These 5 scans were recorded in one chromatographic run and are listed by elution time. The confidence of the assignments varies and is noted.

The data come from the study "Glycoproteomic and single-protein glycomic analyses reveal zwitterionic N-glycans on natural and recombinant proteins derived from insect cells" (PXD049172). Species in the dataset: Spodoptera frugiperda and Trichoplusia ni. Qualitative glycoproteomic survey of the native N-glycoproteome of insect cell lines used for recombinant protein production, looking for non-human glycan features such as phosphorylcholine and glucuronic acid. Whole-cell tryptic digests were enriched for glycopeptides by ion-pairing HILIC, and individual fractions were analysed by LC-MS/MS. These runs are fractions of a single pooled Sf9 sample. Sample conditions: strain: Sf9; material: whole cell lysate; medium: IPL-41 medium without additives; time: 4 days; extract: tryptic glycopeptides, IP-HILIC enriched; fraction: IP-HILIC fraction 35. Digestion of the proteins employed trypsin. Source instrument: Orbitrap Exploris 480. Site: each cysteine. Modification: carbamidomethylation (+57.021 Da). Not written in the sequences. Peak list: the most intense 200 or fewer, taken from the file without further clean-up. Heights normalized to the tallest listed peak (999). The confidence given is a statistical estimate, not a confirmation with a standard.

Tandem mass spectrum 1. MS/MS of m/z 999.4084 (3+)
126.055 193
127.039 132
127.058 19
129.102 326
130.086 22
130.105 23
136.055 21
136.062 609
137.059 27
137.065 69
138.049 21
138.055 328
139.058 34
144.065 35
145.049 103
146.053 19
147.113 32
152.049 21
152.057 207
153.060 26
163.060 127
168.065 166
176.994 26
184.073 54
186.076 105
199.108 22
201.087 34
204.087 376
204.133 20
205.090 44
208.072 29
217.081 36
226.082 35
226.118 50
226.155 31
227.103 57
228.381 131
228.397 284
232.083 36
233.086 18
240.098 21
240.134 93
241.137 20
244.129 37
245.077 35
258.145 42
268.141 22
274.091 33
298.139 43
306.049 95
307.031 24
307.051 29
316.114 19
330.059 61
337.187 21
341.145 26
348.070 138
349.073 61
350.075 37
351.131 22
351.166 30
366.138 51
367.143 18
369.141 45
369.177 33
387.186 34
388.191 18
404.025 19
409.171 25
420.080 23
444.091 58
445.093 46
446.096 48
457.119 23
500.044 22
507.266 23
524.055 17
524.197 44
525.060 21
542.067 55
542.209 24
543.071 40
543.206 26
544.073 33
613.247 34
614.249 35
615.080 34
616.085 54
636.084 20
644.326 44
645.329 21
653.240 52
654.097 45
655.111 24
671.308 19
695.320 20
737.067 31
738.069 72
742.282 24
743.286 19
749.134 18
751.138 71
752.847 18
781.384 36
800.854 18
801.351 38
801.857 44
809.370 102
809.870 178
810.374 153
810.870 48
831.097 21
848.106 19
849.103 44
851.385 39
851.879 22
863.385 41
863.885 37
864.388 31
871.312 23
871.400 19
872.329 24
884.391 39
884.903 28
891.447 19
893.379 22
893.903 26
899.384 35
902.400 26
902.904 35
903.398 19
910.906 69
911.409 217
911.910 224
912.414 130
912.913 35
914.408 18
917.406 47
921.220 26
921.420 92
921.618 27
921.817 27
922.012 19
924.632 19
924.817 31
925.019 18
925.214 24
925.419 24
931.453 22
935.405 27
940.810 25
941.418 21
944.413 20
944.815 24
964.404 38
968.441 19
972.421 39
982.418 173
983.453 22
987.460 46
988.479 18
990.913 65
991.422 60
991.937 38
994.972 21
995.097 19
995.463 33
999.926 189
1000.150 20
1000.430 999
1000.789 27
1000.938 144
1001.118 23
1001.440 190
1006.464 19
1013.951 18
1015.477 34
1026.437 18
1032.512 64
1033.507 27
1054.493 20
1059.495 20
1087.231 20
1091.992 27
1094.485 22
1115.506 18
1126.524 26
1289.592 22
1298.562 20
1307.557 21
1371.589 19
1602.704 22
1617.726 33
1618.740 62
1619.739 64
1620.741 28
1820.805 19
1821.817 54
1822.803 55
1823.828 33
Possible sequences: no confident match
Neutral mass: 2995.203 Da

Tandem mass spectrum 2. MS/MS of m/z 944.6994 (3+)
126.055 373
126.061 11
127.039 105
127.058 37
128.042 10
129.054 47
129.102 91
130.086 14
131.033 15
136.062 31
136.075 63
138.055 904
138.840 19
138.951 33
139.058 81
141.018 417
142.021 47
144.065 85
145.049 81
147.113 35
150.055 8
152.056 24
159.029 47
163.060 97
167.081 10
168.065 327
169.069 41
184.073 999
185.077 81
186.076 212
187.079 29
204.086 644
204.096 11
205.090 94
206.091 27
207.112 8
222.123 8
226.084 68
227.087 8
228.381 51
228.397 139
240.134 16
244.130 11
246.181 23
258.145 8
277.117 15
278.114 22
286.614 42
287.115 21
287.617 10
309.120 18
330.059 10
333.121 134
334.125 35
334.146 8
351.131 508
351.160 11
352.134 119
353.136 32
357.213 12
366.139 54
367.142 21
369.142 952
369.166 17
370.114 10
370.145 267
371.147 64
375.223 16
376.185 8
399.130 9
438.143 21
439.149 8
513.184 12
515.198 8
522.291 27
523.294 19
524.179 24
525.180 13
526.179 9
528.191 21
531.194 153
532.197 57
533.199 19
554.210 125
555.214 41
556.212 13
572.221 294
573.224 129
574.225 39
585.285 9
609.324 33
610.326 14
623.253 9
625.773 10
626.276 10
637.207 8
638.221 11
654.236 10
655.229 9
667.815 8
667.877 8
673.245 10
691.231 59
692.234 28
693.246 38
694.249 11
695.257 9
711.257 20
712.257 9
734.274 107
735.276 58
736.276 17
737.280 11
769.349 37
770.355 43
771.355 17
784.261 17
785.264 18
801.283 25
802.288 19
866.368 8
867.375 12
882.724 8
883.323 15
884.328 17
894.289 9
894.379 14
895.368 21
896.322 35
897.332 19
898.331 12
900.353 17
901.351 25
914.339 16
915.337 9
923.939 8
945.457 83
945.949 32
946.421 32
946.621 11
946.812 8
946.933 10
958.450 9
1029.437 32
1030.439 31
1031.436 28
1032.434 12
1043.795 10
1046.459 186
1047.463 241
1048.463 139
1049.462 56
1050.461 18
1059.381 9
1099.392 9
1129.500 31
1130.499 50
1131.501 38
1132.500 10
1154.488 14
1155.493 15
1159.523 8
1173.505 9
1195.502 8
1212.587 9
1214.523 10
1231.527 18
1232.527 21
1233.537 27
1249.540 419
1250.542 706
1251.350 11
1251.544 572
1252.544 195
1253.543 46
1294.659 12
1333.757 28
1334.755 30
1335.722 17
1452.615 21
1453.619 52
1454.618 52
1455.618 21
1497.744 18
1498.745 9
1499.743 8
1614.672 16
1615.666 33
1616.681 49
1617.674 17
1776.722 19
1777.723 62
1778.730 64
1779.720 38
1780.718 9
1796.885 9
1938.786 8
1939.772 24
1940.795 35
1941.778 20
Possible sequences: {"YN[Glycan:HexNAc4Hex6]CSFEVK via the M+1 peak": "90%"}
Elemental formula: C114H179N15O65S
Share of listed intensity explained: 45%
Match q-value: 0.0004
Neutral mass: 2831.076 Da (M+1 peak)
Assigned peaks: y1-18 129.10, y1-17 130.09, imm(Y) 136.08, ox HexNAc fragment 138.06, ox HexNAc fragment M+1 139.06, ox HexNAc fragment 144.07, y1 147.11, ox HexNAc-2H2O 168.07, ox HexNAc-2H2O M+1 169.07, ox HexNAc-H2O 186.08, ox HexNAc-H2O M+1 187.08, ox HexNAc 204.09, ox HexNAc M+1 205.09, ox HexNAc M+2 206.09, y2 246.18, b2 278.11, y3-18 357.21, ox HexHexNAc 366.14, ox HexHexNAc M+1 367.14, y3 375.22, internal-FEV 376.19, b3 438.14, b3 M+1 439.15, y4 522.29, y4 M+1 523.29, internal-CSFE 524.18, internal-CSFE M+1 525.18, internal-CSFE M+2 526.18, ox Hex2HexNAc 528.19, y5 609.32, y5 M+1 610.33, y6 769.35, y6 M+1 770.36, y6 M+2 771.36, b6-17 784.26, b6-17 M+1 785.26, b6 801.28, b6 M+1 802.29, b7-17 883.32, b7-17 M+1 884.33, b7 900.35, b7 M+1 901.35, Y0 1046.46, Y0 M+1 1047.46, Y0 M+2 1048.46, Y0 M+3 1049.46, Y1 1249.54, Y1 M+1 1250.54, Y1 M+2 1251.54, Y1 M+3 1252.54, Y2 1452.62, Y2 M+1 1453.62, Y2 M+2 1454.62, Y2 M+3 1455.62, Y3 1614.67, Y3 M+1 1615.67, Y3 M+2 1616.68, Y3 M+3 1617.67, Y4 1776.72, Y4 M+1 1777.72, Y4 M+2 1778.73, Y4 M+3 1779.72

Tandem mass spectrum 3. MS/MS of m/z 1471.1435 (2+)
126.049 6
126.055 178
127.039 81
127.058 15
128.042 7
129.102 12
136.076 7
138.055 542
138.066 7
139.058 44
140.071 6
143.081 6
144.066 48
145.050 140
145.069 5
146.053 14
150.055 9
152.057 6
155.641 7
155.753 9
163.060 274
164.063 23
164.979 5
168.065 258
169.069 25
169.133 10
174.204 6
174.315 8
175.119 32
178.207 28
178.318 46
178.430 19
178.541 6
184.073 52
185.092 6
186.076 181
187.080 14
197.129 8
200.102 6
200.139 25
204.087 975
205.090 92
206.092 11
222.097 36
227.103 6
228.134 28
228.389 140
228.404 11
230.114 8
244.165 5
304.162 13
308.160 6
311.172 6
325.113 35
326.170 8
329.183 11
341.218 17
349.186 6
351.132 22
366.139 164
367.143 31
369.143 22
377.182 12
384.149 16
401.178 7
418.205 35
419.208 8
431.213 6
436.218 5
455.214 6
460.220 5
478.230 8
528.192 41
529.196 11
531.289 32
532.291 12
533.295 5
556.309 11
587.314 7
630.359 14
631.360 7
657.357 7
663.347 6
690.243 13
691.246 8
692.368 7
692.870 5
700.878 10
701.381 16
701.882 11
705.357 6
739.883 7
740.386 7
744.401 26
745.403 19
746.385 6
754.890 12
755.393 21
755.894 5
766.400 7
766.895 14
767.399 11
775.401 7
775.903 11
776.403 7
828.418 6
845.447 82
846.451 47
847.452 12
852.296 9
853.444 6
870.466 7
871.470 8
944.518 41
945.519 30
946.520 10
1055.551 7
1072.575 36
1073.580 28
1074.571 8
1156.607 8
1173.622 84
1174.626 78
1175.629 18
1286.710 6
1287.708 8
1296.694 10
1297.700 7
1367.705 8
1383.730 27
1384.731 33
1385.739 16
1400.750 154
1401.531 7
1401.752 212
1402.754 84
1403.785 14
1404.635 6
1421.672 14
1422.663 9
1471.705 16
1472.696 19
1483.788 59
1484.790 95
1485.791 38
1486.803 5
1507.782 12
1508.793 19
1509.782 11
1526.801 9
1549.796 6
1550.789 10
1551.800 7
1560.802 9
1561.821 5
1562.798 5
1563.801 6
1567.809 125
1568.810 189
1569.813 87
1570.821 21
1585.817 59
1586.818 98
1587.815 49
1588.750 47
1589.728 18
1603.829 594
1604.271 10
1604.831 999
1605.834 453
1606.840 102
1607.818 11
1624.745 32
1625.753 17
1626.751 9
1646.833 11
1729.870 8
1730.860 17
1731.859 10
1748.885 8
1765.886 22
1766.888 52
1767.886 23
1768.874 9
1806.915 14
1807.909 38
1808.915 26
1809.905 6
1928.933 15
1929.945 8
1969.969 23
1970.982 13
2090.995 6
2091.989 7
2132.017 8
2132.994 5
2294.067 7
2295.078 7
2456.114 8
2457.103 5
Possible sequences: {"N[Glycan:HexNAc2Hex7]ITQVTNVLNER": "90%"}
Elemental formula: C116H197N21O66
Error: +0.7 ppm
Share of listed intensity explained: 64%
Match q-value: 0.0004
Neutral mass: 2940.272 Da
Assigned peaks: ox HexNAc fragment 138.06, ox HexNAc fragment M+1 139.06, ox HexNAc fragment 144.07, ox HexNAc fragment M+1 145.07, ox HexNAc-2H2O 168.07, ox HexNAc-2H2O M+1 169.07, y1 175.12, ox HexNAc-H2O 186.08, ox HexNAc-H2O M+1 187.08, a2 200.14, ox HexNAc 204.09, ox HexNAc M+1 205.09, ox HexNAc M+2 206.09, b2 228.13, internal-TQ 230.11, y2 304.16, b3 329.18, ox HexHexNAc 366.14, ox HexHexNAc M+1 367.14, y3 418.21, y3 M+1 419.21, ox Hex2HexNAc 528.19, ox Hex2HexNAc M+1 529.20, y4 531.29, y4 M+1 532.29, y4 M+2 533.30, b5 556.31, y5 630.36, y5 M+1 631.36, Y0^2 700.88, Y0^2 M+1 701.38, Y0^2 M+2 701.88, y6 744.40, y6 M+1 745.40, y7 845.45, y7 M+1 846.45, y7 M+2 847.45, y8 944.52, y8 M+1 945.52, y8 M+2 946.52, y9 1072.58, y9 M+1 1073.58, y10 1173.62, y10 M+1 1174.63, y10 M+2 1175.63, Y0 1400.75, Y0 M+1 1401.75, Y0 M+2 1402.75, Y1 1603.83, Y1 M+1 1604.83, Y1 M+2 1605.83, Y1 M+3 1606.84, Y2 1806.92

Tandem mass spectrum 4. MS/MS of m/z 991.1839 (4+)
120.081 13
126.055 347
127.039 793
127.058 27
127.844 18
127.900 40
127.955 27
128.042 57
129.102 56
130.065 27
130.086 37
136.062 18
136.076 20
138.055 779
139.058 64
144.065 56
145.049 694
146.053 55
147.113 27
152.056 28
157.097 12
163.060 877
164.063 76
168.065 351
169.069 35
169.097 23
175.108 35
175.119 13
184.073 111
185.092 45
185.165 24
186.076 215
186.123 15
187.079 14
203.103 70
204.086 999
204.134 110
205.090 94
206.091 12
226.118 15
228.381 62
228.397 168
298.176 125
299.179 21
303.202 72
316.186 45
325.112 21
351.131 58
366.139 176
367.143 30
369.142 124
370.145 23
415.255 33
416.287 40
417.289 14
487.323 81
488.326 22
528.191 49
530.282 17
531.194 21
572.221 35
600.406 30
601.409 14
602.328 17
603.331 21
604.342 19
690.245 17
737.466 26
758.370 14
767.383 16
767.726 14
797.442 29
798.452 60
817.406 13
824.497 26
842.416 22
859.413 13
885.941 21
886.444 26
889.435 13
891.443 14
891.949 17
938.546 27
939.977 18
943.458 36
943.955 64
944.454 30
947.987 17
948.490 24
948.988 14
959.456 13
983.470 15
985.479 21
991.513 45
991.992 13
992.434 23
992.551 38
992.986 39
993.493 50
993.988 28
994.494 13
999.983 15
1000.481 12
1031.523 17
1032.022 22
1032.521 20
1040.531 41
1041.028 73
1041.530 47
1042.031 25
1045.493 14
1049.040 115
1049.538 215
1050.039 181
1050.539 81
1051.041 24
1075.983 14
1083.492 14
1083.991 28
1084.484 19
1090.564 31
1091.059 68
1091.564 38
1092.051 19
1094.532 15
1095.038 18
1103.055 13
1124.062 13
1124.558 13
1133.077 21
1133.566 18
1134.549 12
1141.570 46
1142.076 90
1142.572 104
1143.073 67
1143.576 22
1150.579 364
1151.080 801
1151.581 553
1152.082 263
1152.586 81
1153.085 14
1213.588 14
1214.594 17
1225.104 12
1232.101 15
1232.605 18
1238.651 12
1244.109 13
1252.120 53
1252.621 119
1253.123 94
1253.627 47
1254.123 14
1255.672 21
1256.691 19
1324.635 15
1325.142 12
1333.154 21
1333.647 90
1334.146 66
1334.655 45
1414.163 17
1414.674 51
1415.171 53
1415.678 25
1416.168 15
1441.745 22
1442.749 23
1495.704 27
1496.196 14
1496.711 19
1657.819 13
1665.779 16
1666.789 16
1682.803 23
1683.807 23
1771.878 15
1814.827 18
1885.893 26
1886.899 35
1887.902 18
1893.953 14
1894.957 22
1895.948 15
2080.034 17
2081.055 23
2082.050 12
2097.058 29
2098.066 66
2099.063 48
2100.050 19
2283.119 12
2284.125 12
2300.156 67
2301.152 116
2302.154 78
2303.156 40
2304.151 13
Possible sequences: {"TTLVDNNTWNNSHIALVGK with an N-glycan of composition HexNAc2Hex9 (+1864.634 Da) (unlocalised)": "90%"}
Neutral mass: 3960.706 Da
Assigned peaks: y1-18 129.10, y1-17 130.09, ox HexNAc fragment 138.06, ox HexNAc fragment M+1 139.06, ox HexNAc fragment 144.07, y1 147.11, internal-VG 157.10, ox HexNAc-2H2O 168.07, ox HexNAc-2H2O M+1 169.07, a2 175.11, b2-18 185.09, ox HexNAc-H2O 186.08, y2-18 186.12, ox HexNAc-H2O M+1 187.08, b2 203.10, ox HexNAc 204.09, y2 204.13, ox HexNAc M+1 205.09, ox HexNAc M+2 206.09, b3-18 298.18, b3-18 M+1 299.18, y3 303.20, b3 316.19, ox HexHexNAc 366.14, ox HexHexNAc M+1 367.14, b4 415.26, y4 416.29, y4 M+1 417.29, y5 487.32, y5 M+1 488.33, ox Hex2HexNAc 528.19, b5 530.28, y6 600.41, y6 M+1 601.41, y7 737.47, Y1^3 767.38, y8 824.50, y9 938.55, y17^2 947.99, y17^2 M+1 948.49, y17^2 M+2 948.99, Y0^2 1049.04, Y0^2 M+1 1049.54, Y0^2 M+2 1050.04, Y0^2 M+3 1050.54, Y1^2 1150.58, Y1^2 M+1 1151.08, Y1^2 M+2 1151.58, Y1^2 M+3 1152.08, Y2^2 1252.12, Y2^2 M+1 1252.62, Y2^2 M+2 1253.12, Y2^2 M+3 1253.63, Y3^2 1333.15, Y4^2 1414.16, Y4^2 M+1 1414.67, Y4^2 M+2 1415.17, Y4^2 M+3 1415.68, Y0 2097.06, Y0 M+1 2098.07, Y0 M+2 2099.06, Y0 M+3 2100.05, Y1 2300.16, Y1 M+1 2301.15, Y1 M+2 2302.15, Y1 M+3 2303.16

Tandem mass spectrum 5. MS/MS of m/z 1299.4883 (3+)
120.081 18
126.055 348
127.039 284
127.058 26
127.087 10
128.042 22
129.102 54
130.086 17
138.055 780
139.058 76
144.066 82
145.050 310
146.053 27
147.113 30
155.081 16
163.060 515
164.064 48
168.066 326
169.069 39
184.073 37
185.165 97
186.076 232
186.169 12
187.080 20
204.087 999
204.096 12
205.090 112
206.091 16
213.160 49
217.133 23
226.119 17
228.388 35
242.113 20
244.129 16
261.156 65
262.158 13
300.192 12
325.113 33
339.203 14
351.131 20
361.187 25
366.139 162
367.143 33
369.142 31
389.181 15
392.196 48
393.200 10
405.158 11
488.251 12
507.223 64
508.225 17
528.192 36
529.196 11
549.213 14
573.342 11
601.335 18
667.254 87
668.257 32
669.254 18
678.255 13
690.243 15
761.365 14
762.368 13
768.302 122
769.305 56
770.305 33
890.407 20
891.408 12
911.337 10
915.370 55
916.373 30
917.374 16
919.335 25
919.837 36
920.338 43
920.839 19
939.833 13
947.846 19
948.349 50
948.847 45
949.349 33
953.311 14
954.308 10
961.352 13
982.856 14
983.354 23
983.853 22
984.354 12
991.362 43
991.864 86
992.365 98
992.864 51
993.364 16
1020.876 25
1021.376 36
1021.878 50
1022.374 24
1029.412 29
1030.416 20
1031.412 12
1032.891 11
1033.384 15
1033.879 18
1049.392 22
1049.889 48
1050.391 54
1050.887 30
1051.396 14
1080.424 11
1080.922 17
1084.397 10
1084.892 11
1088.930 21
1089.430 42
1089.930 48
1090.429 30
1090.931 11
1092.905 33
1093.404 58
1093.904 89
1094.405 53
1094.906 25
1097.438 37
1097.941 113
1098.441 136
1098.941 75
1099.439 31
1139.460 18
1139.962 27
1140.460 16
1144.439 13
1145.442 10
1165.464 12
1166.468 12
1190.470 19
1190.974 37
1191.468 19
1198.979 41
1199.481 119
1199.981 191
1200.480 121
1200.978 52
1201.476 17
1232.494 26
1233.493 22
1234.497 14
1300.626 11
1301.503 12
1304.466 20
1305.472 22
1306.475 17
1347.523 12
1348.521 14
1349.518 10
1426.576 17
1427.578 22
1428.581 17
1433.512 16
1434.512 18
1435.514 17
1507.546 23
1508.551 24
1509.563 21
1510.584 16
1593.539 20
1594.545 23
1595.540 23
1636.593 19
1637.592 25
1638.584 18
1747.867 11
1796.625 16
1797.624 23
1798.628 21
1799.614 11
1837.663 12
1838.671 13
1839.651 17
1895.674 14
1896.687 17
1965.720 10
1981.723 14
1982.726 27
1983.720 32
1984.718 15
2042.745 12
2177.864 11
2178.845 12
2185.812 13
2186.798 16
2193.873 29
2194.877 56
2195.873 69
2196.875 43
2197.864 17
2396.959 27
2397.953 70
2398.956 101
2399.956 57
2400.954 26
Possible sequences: {"VISGPFCECDN[Glycan:HexNAc2Hex8]FTCDMNK": "90%"}
Elemental formula: C154H242N26O82S4
Error: -0.5 ppm
Share of listed intensity explained: 55%
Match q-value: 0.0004
Neutral mass: 3895.443 Da
Assigned peaks: imm(F) 120.08, internal-GP-28 127.09, y1-18 129.10, y1-17 130.09, ox HexNAc fragment 138.06, ox HexNAc fragment M+1 139.06, ox HexNAc fragment 144.07, y1 147.11, internal-GP 155.08, ox HexNAc-2H2O 168.07, ox HexNAc-2H2O M+1 169.07, a2 185.17, ox HexNAc-H2O 186.08, a2 M+1 186.17, ox HexNAc-H2O M+1 187.08, ox HexNAc 204.09, ox HexNAc M+1 205.09, ox HexNAc M+2 206.09, b2 213.16, internal-SGP 242.11, y2-17 244.13, y2 261.16, y2 M+1 262.16, b3 300.19, b4-18 339.20, ox HexHexNAc 366.14, ox HexHexNAc M+1 367.14, internal-SGPF 389.18, y3 392.20, y3 M+1 393.20, internal-PFC 405.16, y4 507.22, y4 M+1 508.23, ox Hex2HexNAc 528.19, ox Hex2HexNAc M+1 529.20, a6 573.34, b6 601.34, y5 667.25, y5 M+1 668.26, y5 M+2 669.25, b7 761.37, b7 M+1 762.37, y6 768.30, y6 M+1 769.31, y6 M+2 770.31, b8 890.41, b8 M+1 891.41, y7 915.37, y7 M+1 916.37, y7 M+2 917.37, y14^2 919.34, y14^2 M+1 919.84, y14^2 M+2 920.34, y14^2 M+3 920.84, y15^2 947.85, y16-17^2 982.86, y16-17^2 M+1 983.35, y16-17^2 M+2 983.85, y16-17^2 M+3 984.35, y16^2 991.36, y16^2 M+1 991.86, y16^2 M+2 992.37, y16^2 M+3 992.86, y8 1029.41, y8 M+1 1030.42, y8 M+2 1031.41, Y0^2 1097.44, y9 1144.44, y9 M+1 1145.44, Y1^2 1198.98, y10 1304.47, y10 M+1 1305.47, y10 M+2 1306.48, b12 1426.58, b12 M+1 1427.58, b12 M+2 1428.58, y11 1433.51, y11 M+1 1434.51, y11 M+2 1435.51, y12 1593.54, y12 M+1 1594.55, y12 M+2 1595.54, y16 1981.72, y16 M+1 1982.73, y16 M+2 1983.72, y16 M+3 1984.72, Y0 2193.87, Y0 M+1 2194.88, Y0 M+2 2195.87, Y0 M+3 2196.88, Y1 2396.96, Y1 M+1 2397.95, Y1 M+2 2398.96, Y1 M+3 2399.96